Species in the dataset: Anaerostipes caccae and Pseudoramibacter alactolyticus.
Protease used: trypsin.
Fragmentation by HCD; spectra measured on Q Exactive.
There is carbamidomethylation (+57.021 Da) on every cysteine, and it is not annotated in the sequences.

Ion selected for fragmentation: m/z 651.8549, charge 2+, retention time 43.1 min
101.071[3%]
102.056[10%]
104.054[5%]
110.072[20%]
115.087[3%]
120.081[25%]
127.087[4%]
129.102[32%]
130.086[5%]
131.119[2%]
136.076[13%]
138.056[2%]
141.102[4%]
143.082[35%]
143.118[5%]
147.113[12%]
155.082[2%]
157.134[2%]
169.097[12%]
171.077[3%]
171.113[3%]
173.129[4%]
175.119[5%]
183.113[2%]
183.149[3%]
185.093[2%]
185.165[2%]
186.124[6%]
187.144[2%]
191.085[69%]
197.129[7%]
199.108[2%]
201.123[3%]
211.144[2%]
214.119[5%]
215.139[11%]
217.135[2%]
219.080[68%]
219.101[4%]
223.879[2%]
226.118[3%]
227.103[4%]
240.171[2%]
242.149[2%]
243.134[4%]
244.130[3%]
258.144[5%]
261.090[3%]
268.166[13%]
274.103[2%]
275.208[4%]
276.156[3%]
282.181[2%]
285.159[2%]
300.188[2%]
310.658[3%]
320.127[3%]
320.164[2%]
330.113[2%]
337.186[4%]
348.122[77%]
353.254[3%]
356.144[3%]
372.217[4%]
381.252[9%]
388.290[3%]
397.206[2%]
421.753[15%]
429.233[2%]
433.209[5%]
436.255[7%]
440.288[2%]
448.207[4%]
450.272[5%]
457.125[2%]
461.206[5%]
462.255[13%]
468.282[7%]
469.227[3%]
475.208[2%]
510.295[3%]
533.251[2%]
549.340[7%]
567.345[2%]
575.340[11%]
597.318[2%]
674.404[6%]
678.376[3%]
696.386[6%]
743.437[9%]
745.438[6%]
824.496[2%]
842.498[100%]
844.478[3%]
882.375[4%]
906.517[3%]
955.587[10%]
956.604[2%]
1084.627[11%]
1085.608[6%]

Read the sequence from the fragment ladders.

The precursor m/z of 651.8549 at charge 2+ translates to a neutral mass of 1301.695 Da.

y ions, from the C-terminus, starting at water plus a proton (19.018):
y1 147.113: +128.095 = K
y2 276.156: +129.043 = E
y ion 462.255: +186.099 = a gap, perhaps W, or S + V
y ion 575.340: +113.085 = L/I
y ion 674.404: +99.064 = V
y ion 745.438: +71.034 = A
y ion 842.498: +97.060 = P
y ion 955.587: +113.089 = L/I
y ion 1084.627: +129.040 = E
Final y -> MH+: 218.08 = a gap, perhaps A + M(+15.99), or M + S

We read the b series from the N-terminus, starting from a proton (1.007):
b2 219.080: +218.073 = a gap, perhaps A + M(+15.99), or M + S
b3 348.122: +129.042 = E
b4 461.206: +113.084 = L/I

Together the steps give <gap 218.073>ELPAVL<gap 186.099>EK, with each open stretch written as its mass. Mass does not tell L from I, so L stands for either.

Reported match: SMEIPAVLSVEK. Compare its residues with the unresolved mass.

218.073 = SM (calculated 218.073)
186.099 = SV (calculated 186.100)
The peptide's calculated mass is 1301.690 Da.

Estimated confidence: 99%
Peak annotations:
842.498,y8
348.122,b3
191.085,a2
219.080,b2
129.102,y1-18
421.753,y8(2+)
268.166,internal PAV
462.255,y4
169.097,internal PA
147.113,y1
575.340,y5
1084.627,y10
215.139,internal EI-28
955.587,y9
102.056,imm E
381.252,internal IPAV
468.282,internal PAVLS
745.438,y7
674.404,y6
130.086,y1-17
104.054,imm M
143.118,internal AV-28
258.144,y2-18
461.206,b4
433.209,a4
141.102,internal PA-28
243.134,internal EI
173.129,internal LS-28
201.123,internal LS
261.090,internal ME
320.127,a3
171.113,internal AV
183.149,internal IP-28
276.156,y2
330.113,b3-18
429.233,internal LSVE
282.181,internal IPA
183.113,internal LS-18
824.496,y8-18
211.144,internal IP